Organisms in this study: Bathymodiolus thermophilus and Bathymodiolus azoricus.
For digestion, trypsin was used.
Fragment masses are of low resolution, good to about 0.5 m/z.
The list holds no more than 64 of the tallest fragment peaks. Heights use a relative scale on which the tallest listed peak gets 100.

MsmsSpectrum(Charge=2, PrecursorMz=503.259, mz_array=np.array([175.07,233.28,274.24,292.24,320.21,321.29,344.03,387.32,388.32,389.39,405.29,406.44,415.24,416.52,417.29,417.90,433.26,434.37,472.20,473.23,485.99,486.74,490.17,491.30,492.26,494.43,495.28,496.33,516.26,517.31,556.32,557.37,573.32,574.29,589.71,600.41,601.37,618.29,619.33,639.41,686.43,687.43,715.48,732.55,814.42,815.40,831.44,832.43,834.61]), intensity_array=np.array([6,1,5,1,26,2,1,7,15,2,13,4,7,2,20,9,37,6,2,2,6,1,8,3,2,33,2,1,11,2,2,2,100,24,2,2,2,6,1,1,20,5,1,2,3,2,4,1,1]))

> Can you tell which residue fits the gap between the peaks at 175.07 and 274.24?
The difference is 99.17, which corresponds to valine (V), residue mass 99.07.

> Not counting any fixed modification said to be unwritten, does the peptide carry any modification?
No modification to report.

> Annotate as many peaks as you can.
* 175.07 = y1
* 274.24 = y2
* 388.32 = y3
* 516.26 = y4
* 573.32 = y5
* 686.43 = y6
* 417.29 = y7^2
* 320.21 = b3
* 433.26 = b4
* 490.17 = b5
* 618.29 = b6
* 831.44 = b8
* 556.32 = y5-NH3
* 415.24 = b4-H2O
* 814.42 = b8-NH3
* 405.29 = a4
* 494.43 = prec-H2O^2
* 389.39 = y3 isotope
* 434.37 = b4 isotope
* 491.30 = b5 isotope
* 517.31 = y4 isotope
* 574.29 = y5 isotope
* 619.33 = b6 isotope
* 687.43 = y6 isotope
* 815.40 = b8-NH3 isotope
* 832.43 = b8 isotope

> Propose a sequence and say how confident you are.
{"GDFLGQNVR": "99%"}

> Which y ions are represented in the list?
y1, y2, y3, y4, y5, y6 and y7.

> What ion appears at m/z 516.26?
That peak, m/z 516.26, is y4: the last 4 residues (QNVR), charge 1+.

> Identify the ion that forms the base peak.
The signal at m/z 573.32 corresponds to y5, namely the last 5 residues (GQNVR), charge 1+.

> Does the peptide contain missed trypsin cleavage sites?
No.